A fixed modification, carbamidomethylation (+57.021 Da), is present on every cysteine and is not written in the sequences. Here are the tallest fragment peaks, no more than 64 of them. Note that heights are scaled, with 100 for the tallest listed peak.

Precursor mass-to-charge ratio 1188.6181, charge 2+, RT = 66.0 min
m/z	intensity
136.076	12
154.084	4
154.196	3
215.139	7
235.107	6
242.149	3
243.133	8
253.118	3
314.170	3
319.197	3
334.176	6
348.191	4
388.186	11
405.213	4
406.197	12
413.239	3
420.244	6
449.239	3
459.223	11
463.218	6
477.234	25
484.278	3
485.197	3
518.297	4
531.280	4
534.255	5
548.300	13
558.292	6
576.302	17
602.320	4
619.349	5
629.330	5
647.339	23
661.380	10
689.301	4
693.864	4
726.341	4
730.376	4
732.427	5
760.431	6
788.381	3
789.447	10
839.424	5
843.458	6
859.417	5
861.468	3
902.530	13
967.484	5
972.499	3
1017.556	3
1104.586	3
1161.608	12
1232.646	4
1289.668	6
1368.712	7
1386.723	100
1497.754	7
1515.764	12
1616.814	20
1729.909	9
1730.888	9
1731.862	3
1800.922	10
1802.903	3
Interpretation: EIYAVALTEPGAGSDLGALQTTAK, 99%
Error: -0.2 ppm | Intensity explained: 82% | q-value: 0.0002 | Observed mass: 2375.222 Da
Annotated peaks: 136.076 [immonium Y]; 215.139 [a2]; 235.107 [internal YA]; 242.149 [internal LQ]; 243.133 [b2]; 319.197 [y3]; 334.176 [internal YAV]; 348.191 [internal IYA]; 388.186 [b3-H2O]; 405.213 [internal YAVA]; 406.197 [b3]; 420.244 [y4]; 449.239 [a4]; 459.223 [b4-H2O]; 477.234 [b4]; 485.197 [internal PGAGSD]; 531.280 [y5-NH3]; 548.300 [y5]; 558.292 [b5-H2O]; 576.302 [b5]; 629.330 [b6-H2O]; 647.339 [b6]; 661.380 [y6]; 693.864 [y15^2]; 732.427 [y7]; 789.447 [y8]; 843.458 [b8-H2O]; 861.468 [b8]; 902.530 [y9]; 972.499 [b9-H2O]; 1017.556 [y10]; 1104.586 [y11]; 1161.608 [y12]; 1232.646 [y13]; 1289.668 [y14]; 1368.712 [y15-H2O]; 1386.723 [y15]; 1497.754 [y16-H2O]; 1515.764 [y16]; 1616.814 [y17]; 1729.909 [y18]; 1800.922 [y19]

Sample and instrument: The sample: organism: Metallosphaera javensis and Candidatus Micrarchaeota ARM-1; material: whole cells; treatment: co-culture with symbiont ARM-1. Digestion protease: trypsin. Data were collected with HCD fragmentation on Orbitrap Exploris 480.